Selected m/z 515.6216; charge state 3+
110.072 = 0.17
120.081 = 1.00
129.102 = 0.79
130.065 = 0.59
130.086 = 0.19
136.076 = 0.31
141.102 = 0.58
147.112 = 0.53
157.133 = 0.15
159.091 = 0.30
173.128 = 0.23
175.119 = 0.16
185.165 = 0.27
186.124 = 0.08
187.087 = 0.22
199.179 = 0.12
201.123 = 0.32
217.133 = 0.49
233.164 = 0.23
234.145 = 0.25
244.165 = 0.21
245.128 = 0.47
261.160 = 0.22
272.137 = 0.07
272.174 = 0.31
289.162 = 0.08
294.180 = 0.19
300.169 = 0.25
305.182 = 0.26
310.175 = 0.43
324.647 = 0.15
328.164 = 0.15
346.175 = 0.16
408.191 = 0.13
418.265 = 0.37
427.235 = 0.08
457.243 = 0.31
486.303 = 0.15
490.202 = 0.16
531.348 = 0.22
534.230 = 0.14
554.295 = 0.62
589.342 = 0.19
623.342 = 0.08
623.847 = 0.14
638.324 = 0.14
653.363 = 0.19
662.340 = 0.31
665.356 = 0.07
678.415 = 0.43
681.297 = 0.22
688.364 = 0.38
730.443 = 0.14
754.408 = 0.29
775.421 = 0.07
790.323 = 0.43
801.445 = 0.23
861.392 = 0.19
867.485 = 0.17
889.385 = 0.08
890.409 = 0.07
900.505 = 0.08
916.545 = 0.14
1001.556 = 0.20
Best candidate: LWPFTVISDGGKPK
Match probability: 99%
PTMs: none
Calculated mass: 1543.8399 Da
Error: +2.0 ppm
Explained intensity: 31%
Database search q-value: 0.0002
Order not fixed by the main ion series: L1-W2, P3-F4, S8-D9, G10-K12
Explained peaks: Imm-F = 120.081, y1-H2O = 129.102, y1-NH3 = 130.086, y1 = 147.112, Imm-W = 159.091, y2 = 244.165, a2 = 272.174, b2 = 300.169, PFT-H2O internal = 328.164, PFT internal = 346.175, y5 = 486.303, y12 2+ = 623.342, y7 = 688.364, y8 = 801.445, y9 = 900.505, y10 = 1001.556
Likely also present: KLNPETALFIIASK (3+, m/z 515.64): y2 = 234.145, y3 = 305.182, y4 = 418.265, y5 = 531.348, y6 = 678.415, b7 = 754.408, b8 = 867.485

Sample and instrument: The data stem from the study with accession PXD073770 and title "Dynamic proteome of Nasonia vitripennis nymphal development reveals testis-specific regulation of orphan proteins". The sample material stems from Nasonia vitripennis. Proteolysis was carried out with trypsin. The measurements were made on Q Exactive HF.